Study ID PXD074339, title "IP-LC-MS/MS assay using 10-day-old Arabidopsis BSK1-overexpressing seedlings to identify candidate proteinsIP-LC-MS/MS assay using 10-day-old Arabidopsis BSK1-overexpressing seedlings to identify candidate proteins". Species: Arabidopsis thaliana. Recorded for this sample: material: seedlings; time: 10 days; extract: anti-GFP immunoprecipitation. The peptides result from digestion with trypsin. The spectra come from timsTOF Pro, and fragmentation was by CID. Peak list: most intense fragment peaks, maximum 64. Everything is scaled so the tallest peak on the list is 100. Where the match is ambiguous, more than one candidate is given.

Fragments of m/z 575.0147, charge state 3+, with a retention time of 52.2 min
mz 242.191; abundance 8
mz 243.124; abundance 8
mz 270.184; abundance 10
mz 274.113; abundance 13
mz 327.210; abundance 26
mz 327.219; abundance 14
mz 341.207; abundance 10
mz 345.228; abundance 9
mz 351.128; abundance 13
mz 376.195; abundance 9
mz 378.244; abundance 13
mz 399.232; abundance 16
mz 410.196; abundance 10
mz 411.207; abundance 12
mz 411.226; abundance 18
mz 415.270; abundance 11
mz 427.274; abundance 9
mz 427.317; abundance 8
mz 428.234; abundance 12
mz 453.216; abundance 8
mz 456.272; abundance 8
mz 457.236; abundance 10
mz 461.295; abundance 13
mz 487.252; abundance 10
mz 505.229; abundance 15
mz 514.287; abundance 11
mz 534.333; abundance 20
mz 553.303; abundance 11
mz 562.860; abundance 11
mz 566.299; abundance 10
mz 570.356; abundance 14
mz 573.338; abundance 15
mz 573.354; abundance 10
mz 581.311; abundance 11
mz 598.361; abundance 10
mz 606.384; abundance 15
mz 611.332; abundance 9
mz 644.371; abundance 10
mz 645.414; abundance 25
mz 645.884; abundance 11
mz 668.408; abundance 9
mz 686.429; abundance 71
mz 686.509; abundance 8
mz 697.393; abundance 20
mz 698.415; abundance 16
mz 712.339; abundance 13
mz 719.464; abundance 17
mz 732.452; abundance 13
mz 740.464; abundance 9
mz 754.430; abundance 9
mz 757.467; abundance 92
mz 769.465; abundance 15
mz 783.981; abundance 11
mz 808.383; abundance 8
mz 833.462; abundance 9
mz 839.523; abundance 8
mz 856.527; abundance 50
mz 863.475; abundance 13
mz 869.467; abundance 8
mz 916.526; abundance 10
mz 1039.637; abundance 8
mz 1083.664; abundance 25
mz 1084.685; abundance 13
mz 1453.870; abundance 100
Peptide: [+57.0215]-VIGANKGGLVALVEGLR (probable)
Error: +4.1 ppm
Matched intensity: 45%
Backbone bonds with an ion: 11 of 16
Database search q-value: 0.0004
Precursor neutral mass: 1722.022 Da
Matched peaks: 345.23 [y3+ +GLR] | 573.34 [y5+ +VE] | 686.43 [y6+ +L] | 757.47 [y7+ +A] | 856.53 [y8+ +V] | 1083.66 [y11+ +GGL] | 606.38 [y12++ +K] | 1453.87 [y15+ +GAN] | 783.98 [y16++ +I] | 270.18 [b2+ +[+57.0215]-VI] | 327.21 [b3+ +G] | 754.43 [b8+] | 327.22 [y3-H2O+] | 668.41 [y6-H2O+] | 242.19 [a2+]